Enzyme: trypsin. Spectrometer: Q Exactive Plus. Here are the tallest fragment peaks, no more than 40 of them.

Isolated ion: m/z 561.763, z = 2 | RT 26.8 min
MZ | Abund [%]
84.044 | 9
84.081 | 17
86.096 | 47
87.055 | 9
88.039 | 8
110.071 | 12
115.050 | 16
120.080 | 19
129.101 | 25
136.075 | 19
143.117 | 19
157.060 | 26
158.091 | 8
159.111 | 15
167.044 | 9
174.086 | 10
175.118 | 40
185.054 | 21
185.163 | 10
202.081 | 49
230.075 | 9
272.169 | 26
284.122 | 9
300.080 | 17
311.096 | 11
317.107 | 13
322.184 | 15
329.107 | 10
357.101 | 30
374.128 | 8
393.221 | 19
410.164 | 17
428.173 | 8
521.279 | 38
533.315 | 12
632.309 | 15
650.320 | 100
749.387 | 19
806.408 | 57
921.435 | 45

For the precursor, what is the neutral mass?
1121.511 Da [(m/z − 1.00728) × 2].

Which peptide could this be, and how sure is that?
SNDGVEQAFR
Assignment confidence: 0.99

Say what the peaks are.
imm. E-H2O (84.044), imm. N (87.055), imm. D (88.039), imm. F (120.080), y1-NH3 (158.091), a2 (174.086), y1 (175.118), b2-NH3 (185.054), b2 (202.081), int. ND (230.075), b3-NH3 (300.080), b3 (317.107), y2 (322.184), b4-NH3 (357.101), b4 (374.128), y3 (393.221), y4 (521.279), y5-H2O (632.309), y5 (650.320), y6 (749.387), y7 (806.408), y8 (921.435)

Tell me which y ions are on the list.
y1, y2, y3, y4, y5, y6, y7 and y8.

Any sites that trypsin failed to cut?
No missed cleavages.

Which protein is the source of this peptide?
Large ribosomal subunit protein uL4 C-terminal domain-containing protein (PHATRDRAFT_51018, B7G1Y6), residues 236 to 245; the same sequence is also encoded elsewhere (other genes: 1).

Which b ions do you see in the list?
b2, b3 and b4.